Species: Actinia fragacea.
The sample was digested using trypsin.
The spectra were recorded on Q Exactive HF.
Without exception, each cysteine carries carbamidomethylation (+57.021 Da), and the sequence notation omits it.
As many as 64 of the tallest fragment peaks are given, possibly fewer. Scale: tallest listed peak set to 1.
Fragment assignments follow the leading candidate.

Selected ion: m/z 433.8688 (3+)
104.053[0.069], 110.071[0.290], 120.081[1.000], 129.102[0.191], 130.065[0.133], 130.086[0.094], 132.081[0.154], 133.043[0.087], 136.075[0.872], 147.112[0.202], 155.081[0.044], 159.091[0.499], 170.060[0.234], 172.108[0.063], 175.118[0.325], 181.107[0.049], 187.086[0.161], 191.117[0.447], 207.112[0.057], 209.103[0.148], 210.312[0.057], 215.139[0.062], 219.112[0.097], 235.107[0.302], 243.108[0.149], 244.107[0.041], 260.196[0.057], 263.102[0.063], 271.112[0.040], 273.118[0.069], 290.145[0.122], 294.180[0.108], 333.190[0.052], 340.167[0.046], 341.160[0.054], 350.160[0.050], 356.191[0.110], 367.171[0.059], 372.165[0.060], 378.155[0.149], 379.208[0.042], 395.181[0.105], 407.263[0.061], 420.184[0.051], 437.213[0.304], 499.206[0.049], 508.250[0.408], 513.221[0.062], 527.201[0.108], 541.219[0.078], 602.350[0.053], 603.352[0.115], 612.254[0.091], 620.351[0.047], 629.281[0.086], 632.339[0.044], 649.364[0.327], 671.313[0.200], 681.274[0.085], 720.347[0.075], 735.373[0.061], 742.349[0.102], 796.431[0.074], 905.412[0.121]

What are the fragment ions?
mz,ion
175.118,y1 +R
290.145,y2 +D
437.213,y3 +F
219.112,y3++
508.250,y4 +A
671.313,y5 +Y
742.349,y6 +A
905.412,y7 +Y
395.181,b3 +WAH
629.281,b5 +YA
273.118,y2-NH3
420.184,y3-NH3
513.221,y8-NH3++
181.107,internal AH-CO
207.112,internal YA-CO
209.103,internal AH
235.107,internal YA
263.102,internal FD
372.165,internal AHY
110.071,H immonium
120.081,F immonium
136.075,Y immonium
159.091,W immonium

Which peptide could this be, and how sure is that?
WAHYAYAFDR, firm, 99%